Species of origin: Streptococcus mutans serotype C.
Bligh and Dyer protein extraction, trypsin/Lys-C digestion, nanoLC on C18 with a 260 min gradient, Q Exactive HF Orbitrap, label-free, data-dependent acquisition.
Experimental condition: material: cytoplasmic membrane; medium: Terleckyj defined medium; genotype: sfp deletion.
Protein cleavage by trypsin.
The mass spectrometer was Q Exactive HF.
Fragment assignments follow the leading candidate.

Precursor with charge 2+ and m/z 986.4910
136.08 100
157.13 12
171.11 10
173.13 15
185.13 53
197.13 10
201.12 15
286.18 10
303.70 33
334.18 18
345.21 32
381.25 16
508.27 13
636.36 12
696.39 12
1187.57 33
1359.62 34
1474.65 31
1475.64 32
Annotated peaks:
a2	157.13
b2	185.13
int. AIT	286.18
b4-18	381.25
y10	1187.57
y12	1359.62
y13	1474.65
Ranking:
1. LAITVDGDSFQEMFTGIK (confidence 90%)
Modifications: none
Mass error: +0.8 ppm
Bonds covered: 4 of 17
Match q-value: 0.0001
Protein match: Acetyl-coenzyme A carboxylase carboxyl transferase subunit beta (accD, A0AAX1K383)
Measured neutral mass: 1970.967 Da
Order not shown by the fragments: L1-A2, I3-V5, G7-D8, S9-K18